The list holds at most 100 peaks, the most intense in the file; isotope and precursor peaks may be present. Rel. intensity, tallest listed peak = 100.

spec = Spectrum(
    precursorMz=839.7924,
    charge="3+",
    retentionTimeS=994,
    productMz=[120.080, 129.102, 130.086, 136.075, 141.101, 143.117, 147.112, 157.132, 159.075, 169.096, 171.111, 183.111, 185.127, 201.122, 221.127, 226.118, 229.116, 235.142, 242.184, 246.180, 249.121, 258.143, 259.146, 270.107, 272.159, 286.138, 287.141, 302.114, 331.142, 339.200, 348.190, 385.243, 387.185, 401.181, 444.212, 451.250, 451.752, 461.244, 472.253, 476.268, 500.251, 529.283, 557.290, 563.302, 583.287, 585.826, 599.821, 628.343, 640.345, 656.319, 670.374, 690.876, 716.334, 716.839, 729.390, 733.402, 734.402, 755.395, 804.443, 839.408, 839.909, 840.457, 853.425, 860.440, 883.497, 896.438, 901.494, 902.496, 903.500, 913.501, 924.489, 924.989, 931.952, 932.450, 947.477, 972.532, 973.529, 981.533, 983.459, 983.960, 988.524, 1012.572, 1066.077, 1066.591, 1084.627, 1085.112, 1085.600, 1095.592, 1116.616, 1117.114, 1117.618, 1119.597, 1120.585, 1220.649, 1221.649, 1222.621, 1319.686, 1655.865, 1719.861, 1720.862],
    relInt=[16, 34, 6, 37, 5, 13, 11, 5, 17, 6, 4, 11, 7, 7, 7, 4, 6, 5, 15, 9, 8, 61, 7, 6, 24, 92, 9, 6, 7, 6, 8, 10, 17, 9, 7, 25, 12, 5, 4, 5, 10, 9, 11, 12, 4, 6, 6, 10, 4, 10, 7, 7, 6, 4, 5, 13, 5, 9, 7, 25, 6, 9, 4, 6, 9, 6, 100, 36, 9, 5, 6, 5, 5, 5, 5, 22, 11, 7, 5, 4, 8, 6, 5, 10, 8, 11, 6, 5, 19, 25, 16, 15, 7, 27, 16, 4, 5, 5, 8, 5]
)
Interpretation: [+57.0215]-VETGIIKPGM[+15.9949]VVTFAPAGLSTEVK
Certainty: possible
Alternative assignments: VE[+57.0215]TGIIKPGM[+15.9949]VVTFAPAGLSTEVK (unlikely)
Localization is not certain.
Measured neutral mass: 2516.355 Da
Peak annotations (best match): [(147.11, "y1"), (246.18, "y2"), (476.27, "y4"), (563.30, "y5"), (733.40, "y7"), (804.44, "y8"), (901.49, "y9"), (451.25, "y9++"), (972.53, "y10"), (1119.60, "y11"), (1220.65, "y12"), (860.44, "y17++"), (924.49, "y18++"), (1066.08, "y21++"), (1116.62, "y22++"), (286.14, "b2"), (387.19, "b3"), (444.21, "b4"), (557.29, "b5"), (670.37, "b6"), (599.82, "b11++"), (130.09, "y1-NH3"), (640.35, "b12-H2O++"), (690.88, "b13-H2O++"), (129.10, "a1"), (258.14, "a2"), (141.10, "AP-CO internal"), (143.12, "GI-CO internal"), (159.08, "TG internal"), (169.10, "AP internal"), (171.11, "GI internal"), (183.11, "VT-H2O internal"), (201.12, "VT internal"), (221.13, "TF-CO internal"), (226.12, "PAG internal"), (229.12, "EV internal"), (242.18, "IK internal"), (249.12, "TF internal"), (272.16, "TGI internal"), (302.11, "PGM[+15.9949] internal"), (339.20, "PAGL internal"), (348.19, "VTF internal"), (385.24, "TGII internal"), (401.18, "PGM[+15.9949]V internal"), (500.25, "PGM[+15.9949]VV internal"), (120.08, "immonium F"), (259.15, "a2 isotope"), (287.14, "b2 isotope"), (451.75, "y9++ isotope"), (734.40, "y7 isotope"), (902.50, "y9 isotope"), (903.50, "y9 2nd isotope"), (924.99, "y18++ isotope"), (973.53, "y10 isotope"), (1117.11, "y22++ isotope"), (1117.62, "y22++ 2nd isotope"), (1221.65, "y12 isotope")]

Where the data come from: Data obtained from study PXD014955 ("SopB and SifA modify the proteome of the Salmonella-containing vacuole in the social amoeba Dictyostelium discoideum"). Organisms in this study: Dictyostelium discoideum and Salmonella enterica subsp. enterica serovar Typhimurium str. 14028S. Sample conditions: fraction: gel slice 6. Proteins were digested with trypsin. Fragmentation: HCD; instrument: Q Exactive.